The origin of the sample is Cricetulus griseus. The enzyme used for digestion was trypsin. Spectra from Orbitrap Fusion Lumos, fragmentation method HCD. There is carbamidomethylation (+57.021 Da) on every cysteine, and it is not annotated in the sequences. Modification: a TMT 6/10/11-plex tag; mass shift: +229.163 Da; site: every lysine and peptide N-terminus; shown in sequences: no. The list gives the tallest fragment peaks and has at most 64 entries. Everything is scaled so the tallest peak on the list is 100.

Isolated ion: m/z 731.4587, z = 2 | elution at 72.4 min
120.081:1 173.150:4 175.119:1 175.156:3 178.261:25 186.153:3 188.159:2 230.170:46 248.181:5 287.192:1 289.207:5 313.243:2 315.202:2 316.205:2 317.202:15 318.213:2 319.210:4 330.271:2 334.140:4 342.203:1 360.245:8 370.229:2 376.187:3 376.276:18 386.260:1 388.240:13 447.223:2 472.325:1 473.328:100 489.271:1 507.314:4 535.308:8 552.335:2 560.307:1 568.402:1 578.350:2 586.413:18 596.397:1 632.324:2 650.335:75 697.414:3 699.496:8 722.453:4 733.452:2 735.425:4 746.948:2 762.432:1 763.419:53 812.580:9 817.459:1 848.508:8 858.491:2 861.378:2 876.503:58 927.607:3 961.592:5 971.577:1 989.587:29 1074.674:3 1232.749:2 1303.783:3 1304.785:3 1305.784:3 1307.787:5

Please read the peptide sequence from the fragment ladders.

Precursor record: m/z 731.4587 | charge 2+ | neutral mass 1460.903 Da.

Series: y; read from: C-terminus; start: water plus a proton (19.018):
y1 376.276: +357.258 = K(+229.16)
y2 473.328: +97.052 = P
y3 586.413: +113.085 = L/I
y4 699.496: +113.083 = L/I
y5 812.580: +113.084 = L/I
y6 927.607: +115.027 = D
y7 1074.674: +147.067 = F
Delta mass, final y ion to intact peptide (MH+): 387.24 = tentatively A + S, or G + T, after taking off the terminal +229.16, order unknown

b series, N-terminal end first, starting from the mass of a proton (1.007):
b1 317.202: +316.195 = S with the terminal +229.16
b2 388.240: +71.038 = A
b3 535.308: +147.068 = F
b4 650.335: +115.027 = D
b5 763.419: +113.084 = L/I
b6 876.503: +113.084 = L/I
b7 989.587: +113.084 = L/I
Gap from the last b ion to MH+ - H2O: 454.31 = tentatively K(+229.16) + P, order unknown

So the match is SAFDLLLPK, and its mass works out to 1460.901 Da. The mass differences alone cannot distinguish L from I.

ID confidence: high
Assigned peaks:
y2+: 473.33
b4+: 650.34
b6+: 876.50
b5+: 763.42
cleaved tag: 230.17
b7+: 989.59
y3+: 586.41
y1+: 376.28
b1+: 317.20
b2+: 388.24
y5+: 812.58
a6+: 848.51
b3+: 535.31
a2+: 360.25
y4+: 699.50
a7+: 961.59
a1+: 289.21
a5+: 735.43
internal AFD: 334.14
a3+: 507.31
precursor-H2O++: 722.45
y6+: 927.61
y7+: 1074.67
internal FDL: 376.19
b6-H2O+: 858.49
internal AFDL: 447.22
b2-H2O+: 370.23
b4-H2O+: 632.32
b7-H2O+: 971.58
internal FDLL: 489.27
y3-H2O+: 568.40
F immonium: 120.08
internal DLL: 342.20